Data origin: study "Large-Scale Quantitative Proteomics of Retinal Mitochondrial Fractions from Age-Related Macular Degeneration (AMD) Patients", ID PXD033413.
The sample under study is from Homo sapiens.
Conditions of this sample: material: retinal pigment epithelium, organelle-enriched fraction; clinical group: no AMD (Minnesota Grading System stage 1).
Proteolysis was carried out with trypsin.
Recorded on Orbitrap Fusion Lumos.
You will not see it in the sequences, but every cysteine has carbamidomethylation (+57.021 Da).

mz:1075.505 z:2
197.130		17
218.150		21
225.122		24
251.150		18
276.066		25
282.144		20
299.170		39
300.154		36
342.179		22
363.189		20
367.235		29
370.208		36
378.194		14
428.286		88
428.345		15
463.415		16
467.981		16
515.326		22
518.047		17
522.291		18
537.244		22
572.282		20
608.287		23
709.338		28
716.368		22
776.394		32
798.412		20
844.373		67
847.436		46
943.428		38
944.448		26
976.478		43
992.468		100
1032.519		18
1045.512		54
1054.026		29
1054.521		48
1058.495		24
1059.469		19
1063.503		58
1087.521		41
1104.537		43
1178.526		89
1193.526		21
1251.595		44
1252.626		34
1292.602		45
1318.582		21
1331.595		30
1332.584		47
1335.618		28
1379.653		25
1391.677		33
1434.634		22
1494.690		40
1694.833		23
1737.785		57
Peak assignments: [(218.150, "y2+ +AK"), (428.286, "y4+ +PL"), (515.326, "y5+ +S"), (776.394, "y7+ +CT"), (847.436, "y8+ +A"), (976.478, "y9+ +E"), (1104.537, "y10+ +Q"), (1251.595, "y11+ +F"), (1379.653, "y12+ +Q"), (1494.690, "y13+ +D"), (1737.785, "y15+ +NE"), (300.154, "b3+ +EIG"), (1087.521, "y10-NH3+"), (225.122, "b2-H2O+"), (282.144, "b3-H2O+")]
Suggested sequence: EIGINEDQFQEACTSPLAK (very strong)
Modifications: only the fixed ones | Chemical formula: C91H144N24O34S | Monoisotopic mass: 2148.9997 Da | Protein's organism: Homo sapiens | Measured neutral mass: 2148.995 Da | Residues the ladder does not order: E1-G3, N5-E6, C13-T14, P16-L17, A18-K19